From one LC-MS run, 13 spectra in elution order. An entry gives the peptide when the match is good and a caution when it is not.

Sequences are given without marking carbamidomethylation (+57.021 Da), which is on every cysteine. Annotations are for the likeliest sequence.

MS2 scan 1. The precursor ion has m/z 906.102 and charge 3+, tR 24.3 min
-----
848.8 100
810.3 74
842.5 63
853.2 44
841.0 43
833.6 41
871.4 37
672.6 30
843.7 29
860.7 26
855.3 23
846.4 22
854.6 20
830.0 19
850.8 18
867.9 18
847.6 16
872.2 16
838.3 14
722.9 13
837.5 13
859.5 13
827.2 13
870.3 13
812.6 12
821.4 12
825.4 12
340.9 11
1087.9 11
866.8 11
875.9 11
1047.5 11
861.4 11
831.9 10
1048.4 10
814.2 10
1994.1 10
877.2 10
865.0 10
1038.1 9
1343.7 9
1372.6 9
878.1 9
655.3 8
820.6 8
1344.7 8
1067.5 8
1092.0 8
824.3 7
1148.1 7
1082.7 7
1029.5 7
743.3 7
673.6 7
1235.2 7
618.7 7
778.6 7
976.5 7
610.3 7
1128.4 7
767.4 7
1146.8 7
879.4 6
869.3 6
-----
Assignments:
871.4 b8
672.6 y12²⁺
872.2 b8 13C
722.9 y13²⁺
870.3 b18²⁺
821.4 y16-H2O²⁺
1047.5 y9
861.4 b18-H2O²⁺
1343.7 y12
1372.6 b14
1344.7 y12 13C
824.3 b24³⁺
1029.5 y9-H2O
743.3 b7
976.5 y8
1128.4 b22²⁺
Top candidate: KGSNNNQQANSGATPAQAEEKETNVK at M+1
Estimated confidence: 90%
Chemical formula: C108H179N37O45
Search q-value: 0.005

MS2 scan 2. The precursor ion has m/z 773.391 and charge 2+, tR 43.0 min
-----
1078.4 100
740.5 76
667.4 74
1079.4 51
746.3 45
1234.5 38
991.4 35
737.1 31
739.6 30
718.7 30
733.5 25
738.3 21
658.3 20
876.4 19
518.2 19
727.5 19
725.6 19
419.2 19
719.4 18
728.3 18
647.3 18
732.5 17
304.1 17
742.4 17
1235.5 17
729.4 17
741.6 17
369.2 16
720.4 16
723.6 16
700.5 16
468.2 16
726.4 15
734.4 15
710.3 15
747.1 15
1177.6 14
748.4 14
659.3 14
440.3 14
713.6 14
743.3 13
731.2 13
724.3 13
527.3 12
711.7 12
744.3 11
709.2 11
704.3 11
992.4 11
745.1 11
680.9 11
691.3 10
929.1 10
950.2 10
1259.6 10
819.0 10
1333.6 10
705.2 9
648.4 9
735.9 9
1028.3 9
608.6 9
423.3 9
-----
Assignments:
1078.4 y9
667.4 y12²⁺
1079.4 y9 13C
1234.5 y11
991.4 y8
876.4 y7
518.2 y4
419.2 y3
647.3 y5
304.1 y2
1235.5 y11 13C
369.2 b4
468.2 b5
1177.6 y10
748.4 y6
440.3 a5
527.3 a6
992.4 y8 13C
1333.6 y12
648.4 y5 13C
Top candidate: VLVGVSS(fo)QTEVDER
Estimated confidence: 90%
Chemical formula: C64H108N18O26
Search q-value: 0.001

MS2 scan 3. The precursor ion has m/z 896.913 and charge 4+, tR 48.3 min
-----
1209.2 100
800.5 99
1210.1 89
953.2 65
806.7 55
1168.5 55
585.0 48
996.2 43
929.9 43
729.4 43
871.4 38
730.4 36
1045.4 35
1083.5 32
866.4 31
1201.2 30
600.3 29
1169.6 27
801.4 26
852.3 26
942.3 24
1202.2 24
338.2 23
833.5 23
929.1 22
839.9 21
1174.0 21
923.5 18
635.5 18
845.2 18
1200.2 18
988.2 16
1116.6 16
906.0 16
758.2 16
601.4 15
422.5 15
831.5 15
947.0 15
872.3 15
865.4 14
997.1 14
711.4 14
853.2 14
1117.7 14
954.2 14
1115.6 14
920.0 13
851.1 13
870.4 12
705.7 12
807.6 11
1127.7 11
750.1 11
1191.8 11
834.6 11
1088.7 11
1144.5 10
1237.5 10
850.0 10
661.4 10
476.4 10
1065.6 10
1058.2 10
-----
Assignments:
1209.2 b23²⁺
800.5 y6
806.7 b23³⁺
1168.5 y10
585.0 y10²⁺
729.4 y5
871.4 y7
600.3 y4
1169.6 y10 13C
801.4 y6 13C
338.2 y2
929.1 b18-H2O²⁺ or b27³⁺
839.9 b16²⁺
923.5 b10-H2O
1200.2 b23-H2O²⁺
1116.6 b21²⁺
872.3 y7 13C
870.4 b9
1127.7 b12
Top candidate: ELGEAEAGLAGEHK(fo)EEVPEEVNAPEAAAEFDYR
Estimated confidence: 35%

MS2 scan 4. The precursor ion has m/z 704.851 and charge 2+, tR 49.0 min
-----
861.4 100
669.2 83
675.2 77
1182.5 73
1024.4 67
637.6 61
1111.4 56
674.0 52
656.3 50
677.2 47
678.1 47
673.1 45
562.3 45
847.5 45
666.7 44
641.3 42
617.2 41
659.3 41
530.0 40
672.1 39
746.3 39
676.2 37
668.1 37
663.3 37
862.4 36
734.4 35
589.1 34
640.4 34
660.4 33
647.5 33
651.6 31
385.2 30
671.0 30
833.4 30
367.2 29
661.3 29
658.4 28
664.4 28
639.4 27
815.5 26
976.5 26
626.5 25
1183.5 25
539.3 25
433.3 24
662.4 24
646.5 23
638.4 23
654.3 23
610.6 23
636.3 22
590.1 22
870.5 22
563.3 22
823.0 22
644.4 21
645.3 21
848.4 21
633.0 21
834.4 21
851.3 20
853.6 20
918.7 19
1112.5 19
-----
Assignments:
861.4 y8
675.2 y6
1182.5 y11
1024.4 y9
1111.4 y10
562.3 y5
847.5 b8
746.3 y7
676.2 y6 13C
663.3 b6
862.4 y8 13C
734.4 b7
385.2 b4
367.2 b4-H2O
658.4 y6-NH3
976.5 b9
1183.5 y11 13C
433.3 y4
563.3 y5 13C
848.4 b8 13C
1112.5 y10 13C
Top candidate: (+26)-LSASYDALETANK
Estimated confidence: 75%

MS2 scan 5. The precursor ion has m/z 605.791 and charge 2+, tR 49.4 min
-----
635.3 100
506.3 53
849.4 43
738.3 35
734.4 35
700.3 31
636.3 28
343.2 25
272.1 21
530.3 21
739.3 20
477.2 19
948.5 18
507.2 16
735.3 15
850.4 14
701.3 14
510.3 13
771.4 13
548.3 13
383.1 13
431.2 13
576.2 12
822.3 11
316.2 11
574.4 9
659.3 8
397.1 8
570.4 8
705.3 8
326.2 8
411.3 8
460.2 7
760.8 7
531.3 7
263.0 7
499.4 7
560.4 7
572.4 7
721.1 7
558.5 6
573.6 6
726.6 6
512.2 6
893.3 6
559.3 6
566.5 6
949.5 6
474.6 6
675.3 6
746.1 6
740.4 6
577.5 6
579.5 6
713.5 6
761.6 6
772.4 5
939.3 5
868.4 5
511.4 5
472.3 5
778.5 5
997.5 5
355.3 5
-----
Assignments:
635.3 y5
506.3 y4
849.4 y7
734.4 y6
636.3 y5 13C
343.2 y3
272.1 y2
477.2 b4
948.5 y8
507.2 y4 13C
735.3 y6 13C
850.4 y7 13C
576.2 b5
705.3 b6
326.2 y3-NH3
263.0 b2
949.5 y8 13C
939.3 b8
868.4 b7
Top candidate: FS(fo)VDVEYAPR
Estimated confidence: 65%
Other possibilities: (fo)-FSVDVEYAPR [25%]
The doubt is over which residue is modified.

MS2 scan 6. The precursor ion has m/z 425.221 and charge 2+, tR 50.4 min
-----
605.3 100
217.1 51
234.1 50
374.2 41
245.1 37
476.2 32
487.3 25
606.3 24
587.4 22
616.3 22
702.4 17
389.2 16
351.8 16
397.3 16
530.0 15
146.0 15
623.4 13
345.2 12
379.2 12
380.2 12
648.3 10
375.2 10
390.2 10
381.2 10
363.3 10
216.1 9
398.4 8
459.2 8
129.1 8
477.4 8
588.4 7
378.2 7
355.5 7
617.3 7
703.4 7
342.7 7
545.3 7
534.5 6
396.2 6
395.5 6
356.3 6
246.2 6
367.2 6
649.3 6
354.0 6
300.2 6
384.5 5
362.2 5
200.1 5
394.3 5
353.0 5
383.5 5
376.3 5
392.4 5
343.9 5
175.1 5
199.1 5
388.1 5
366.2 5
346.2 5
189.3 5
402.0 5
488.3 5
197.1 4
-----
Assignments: nothing assigned
Top candidate: no peptide assigned

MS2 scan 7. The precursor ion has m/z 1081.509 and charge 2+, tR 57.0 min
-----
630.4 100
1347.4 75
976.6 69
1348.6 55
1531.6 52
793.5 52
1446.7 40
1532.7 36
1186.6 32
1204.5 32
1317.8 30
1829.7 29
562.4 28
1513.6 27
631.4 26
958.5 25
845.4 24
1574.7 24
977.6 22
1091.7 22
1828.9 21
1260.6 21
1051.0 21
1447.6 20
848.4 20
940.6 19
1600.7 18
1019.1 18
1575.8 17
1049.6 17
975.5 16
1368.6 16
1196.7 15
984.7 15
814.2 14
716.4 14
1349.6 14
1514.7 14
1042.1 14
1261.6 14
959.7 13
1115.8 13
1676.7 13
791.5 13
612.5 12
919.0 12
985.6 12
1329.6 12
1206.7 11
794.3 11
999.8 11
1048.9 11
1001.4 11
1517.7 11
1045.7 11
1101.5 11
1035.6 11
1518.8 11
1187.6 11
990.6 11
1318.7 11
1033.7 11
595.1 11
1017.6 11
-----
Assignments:
630.4 y6
1347.4 y11
1348.6 y11 13C
1531.6 b14
793.5 y7
1446.7 y12
1532.7 b14 13C
1829.7 b17 13C
1513.6 b14-H2O
631.4 y6 13C
1828.9 b17
1260.6 y10
1447.6 y12 13C
940.6 y8
1600.7 a15
1368.6 b13
1514.7 b14-H2O 13C
1261.6 y10 13C
794.3 y7 13C
1517.7 y13
1518.8 y13 13C
Top candidate: TAAELSAAVSCCFYPTVGTR at M+1
Estimated confidence: 90%
Chemical formula: C92H145N25O31S2
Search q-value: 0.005

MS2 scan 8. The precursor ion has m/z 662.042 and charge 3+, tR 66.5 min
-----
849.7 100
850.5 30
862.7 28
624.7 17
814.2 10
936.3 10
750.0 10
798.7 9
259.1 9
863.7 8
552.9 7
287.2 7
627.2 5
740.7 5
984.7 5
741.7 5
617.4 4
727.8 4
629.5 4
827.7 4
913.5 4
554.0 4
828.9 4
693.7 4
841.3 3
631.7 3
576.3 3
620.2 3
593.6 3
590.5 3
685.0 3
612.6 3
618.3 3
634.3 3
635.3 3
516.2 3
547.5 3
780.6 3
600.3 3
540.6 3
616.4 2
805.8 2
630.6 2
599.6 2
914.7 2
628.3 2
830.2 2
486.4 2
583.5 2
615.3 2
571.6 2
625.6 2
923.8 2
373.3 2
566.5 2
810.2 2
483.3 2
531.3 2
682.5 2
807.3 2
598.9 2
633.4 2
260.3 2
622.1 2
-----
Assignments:
849.7 y15²⁺
814.2 y14²⁺
798.7 y7
259.1 a2
287.2 b2
984.7 y9
629.5 b11²⁺
913.5 y8
599.6 y5
914.7 y8 13C
486.4 y4
615.3 b5
373.3 y3
Top candidate: (+26)-IFAEQQEKADAQILLLK
Estimated confidence: 75%

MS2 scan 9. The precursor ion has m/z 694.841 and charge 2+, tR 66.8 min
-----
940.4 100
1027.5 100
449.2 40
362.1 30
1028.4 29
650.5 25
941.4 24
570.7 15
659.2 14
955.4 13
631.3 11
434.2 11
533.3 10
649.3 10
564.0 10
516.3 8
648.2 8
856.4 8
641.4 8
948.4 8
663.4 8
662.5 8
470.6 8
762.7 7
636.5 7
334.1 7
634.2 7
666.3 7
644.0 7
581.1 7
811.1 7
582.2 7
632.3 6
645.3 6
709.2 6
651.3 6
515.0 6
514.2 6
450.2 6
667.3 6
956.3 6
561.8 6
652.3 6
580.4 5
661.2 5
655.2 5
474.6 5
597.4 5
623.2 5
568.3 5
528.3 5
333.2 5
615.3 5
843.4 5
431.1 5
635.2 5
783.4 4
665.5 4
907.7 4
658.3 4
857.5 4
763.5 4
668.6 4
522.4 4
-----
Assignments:
940.4 y8
1027.5 y9
449.2 b4
362.1 b3
1028.4 y9 13C
941.4 y8 13C
570.7 y10²⁺
955.4 b8
434.2 y4
533.3 y5
516.3 y5-NH3
856.4 b7
334.1 a3
514.2 y9²⁺
450.2 b4 13C
956.3 b8 13C
528.3 b5-H2O
333.2 y3
843.4 y7
431.1 b4-H2O
857.5 b7 13C
Top candidate: (fo)-GYISPYFVTDAK
Estimated confidence: 85%
Chemical formula: C66H93N13O20
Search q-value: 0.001

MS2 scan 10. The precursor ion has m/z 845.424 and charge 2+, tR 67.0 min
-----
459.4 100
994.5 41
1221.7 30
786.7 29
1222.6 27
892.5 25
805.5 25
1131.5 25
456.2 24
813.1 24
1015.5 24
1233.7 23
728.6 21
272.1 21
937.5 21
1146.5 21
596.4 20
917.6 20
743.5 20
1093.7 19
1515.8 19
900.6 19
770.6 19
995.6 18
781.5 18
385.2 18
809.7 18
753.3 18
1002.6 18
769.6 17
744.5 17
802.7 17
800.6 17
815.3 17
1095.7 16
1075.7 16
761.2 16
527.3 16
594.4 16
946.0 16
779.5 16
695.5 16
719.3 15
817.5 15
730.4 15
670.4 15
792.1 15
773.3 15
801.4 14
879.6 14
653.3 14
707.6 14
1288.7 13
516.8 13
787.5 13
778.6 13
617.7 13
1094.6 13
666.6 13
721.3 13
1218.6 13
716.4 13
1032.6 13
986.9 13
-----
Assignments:
459.4 y7²⁺
786.7 y6
456.2 b5
272.1 b3
917.6 y7
1515.8 b14
900.6 y7-NH3
385.2 b4
527.3 b6
670.4 y5-NH3
773.3 b8
1288.7 y11-NH3
516.8 y8²⁺
787.5 y6 13C
1032.6 y8
Top candidate: (fo)-SVGLAAMDMVNEIRR
Estimated confidence: 85%
Chemical formula: C69H120N22O23S2
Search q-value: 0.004

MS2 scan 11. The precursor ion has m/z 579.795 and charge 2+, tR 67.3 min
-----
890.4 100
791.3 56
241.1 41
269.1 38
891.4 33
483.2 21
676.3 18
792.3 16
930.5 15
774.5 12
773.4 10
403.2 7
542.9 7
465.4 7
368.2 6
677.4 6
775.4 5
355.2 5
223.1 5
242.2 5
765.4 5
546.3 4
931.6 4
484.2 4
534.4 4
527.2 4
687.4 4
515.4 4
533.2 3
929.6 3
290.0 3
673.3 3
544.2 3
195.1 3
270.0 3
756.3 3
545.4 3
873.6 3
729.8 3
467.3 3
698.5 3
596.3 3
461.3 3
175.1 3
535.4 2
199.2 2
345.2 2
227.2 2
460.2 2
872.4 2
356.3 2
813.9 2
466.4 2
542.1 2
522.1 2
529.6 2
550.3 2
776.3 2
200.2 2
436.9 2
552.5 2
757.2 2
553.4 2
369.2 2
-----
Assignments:
890.4 y7
791.3 y6
241.1 a2
269.1 b2
891.4 y7 13C
483.2 b4
676.3 y5
792.3 y6 13C
774.5 y6-NH3
773.4 y6-H2O
403.2 y3
368.2 b3
677.4 y5 13C
775.4 y6-NH3 13C
484.2 b4 13C
290.0 y2
756.3 b6
596.3 b5
175.1 y1
872.4 y7-H2O
369.2 b3 13C
Top candidate: (+26)-EIVDLCLDR
Estimated confidence: 85%
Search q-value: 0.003

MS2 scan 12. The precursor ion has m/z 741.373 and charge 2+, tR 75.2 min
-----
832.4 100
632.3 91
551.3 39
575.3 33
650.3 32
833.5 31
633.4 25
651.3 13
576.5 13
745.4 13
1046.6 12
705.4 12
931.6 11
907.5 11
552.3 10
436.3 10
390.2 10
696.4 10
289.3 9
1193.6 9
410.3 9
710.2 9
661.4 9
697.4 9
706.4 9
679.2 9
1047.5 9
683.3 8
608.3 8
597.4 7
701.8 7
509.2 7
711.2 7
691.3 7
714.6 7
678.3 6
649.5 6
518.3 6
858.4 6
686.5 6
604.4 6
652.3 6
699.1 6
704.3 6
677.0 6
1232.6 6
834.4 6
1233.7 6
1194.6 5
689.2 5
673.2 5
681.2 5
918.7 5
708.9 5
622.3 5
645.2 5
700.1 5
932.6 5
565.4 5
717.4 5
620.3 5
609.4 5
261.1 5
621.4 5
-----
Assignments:
832.4 y9
632.3 y7
551.3 b4
575.3 y6
650.3 b5
833.5 y9 13C
633.4 y7 13C
651.3 b5 13C
576.5 y6 13C
745.4 y8
1046.6 y11
931.6 y10
907.5 b8
552.3 b4 13C
436.3 b3
390.2 y4
289.3 b2
1193.6 y12
1047.5 y11 13C
597.4 y12²⁺
518.3 y5
1232.6 b12-H2O
1194.6 y12 13C
622.3 a5
932.6 y10 13C
261.1 a2
Top candidate: (ac)-VFFDVSIGGQSAGR
Estimated confidence: 85%
Chemical formula: C66H100N18O21
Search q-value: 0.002

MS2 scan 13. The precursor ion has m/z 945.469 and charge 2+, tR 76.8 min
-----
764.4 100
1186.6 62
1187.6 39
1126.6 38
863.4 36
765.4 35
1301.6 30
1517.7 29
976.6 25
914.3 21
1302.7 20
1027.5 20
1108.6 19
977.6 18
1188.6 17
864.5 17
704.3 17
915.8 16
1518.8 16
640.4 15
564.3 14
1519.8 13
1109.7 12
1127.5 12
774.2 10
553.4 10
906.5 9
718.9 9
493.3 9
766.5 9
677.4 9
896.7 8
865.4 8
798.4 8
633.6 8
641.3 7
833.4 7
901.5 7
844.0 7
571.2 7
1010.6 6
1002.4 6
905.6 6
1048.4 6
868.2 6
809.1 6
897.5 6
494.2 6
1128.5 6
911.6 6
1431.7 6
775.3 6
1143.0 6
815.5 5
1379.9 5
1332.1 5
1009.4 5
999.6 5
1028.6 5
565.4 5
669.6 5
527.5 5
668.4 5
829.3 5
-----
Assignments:
764.4 y6
1186.6 y10
1187.6 y10 13C
1126.6 b11
863.4 y7
765.4 y6 13C
1301.6 y11
1517.7 y13
976.6 y8
1302.7 y11 13C
1027.5 b10
1108.6 b11-H2O
977.6 y8 13C
864.5 y7 13C
704.3 b7
1518.8 y13 13C
564.3 y4
1109.7 b11-H2O 13C
1127.5 b11 13C
493.3 y3
677.4 y5
571.2 b6-H2O
1010.6 b10-NH3
809.1 y14²⁺
1379.9 b14-H2O
1009.4 b10-H2O
999.6 a10
1028.6 b10 13C
565.4 y4 13C
Top candidate: N(deam)GTVSEDPILVSLACWK
Estimated confidence: 90%
Chemical formula: C83H132N20O28S
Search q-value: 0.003

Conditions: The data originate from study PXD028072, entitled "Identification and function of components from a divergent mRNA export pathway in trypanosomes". The sample analysed here came from Trypanosoma cruzi Dm28c. The study looks for protein interactors of the mRNA export factors TcSub2 and TceIF4AIII in Trypanosoma cruzi, to find new parts of the trypanosome mRNA maturation and export machinery. Each bait purification is paired with a wild-type control purification. Sample details: strain: Dm28c; genotype: wild type. Peptides were generated by digestion with trypsin. MS instrument: LTQ Orbitrap XL ETD. The fragment scans are low resolution (about ±0.5 m/z).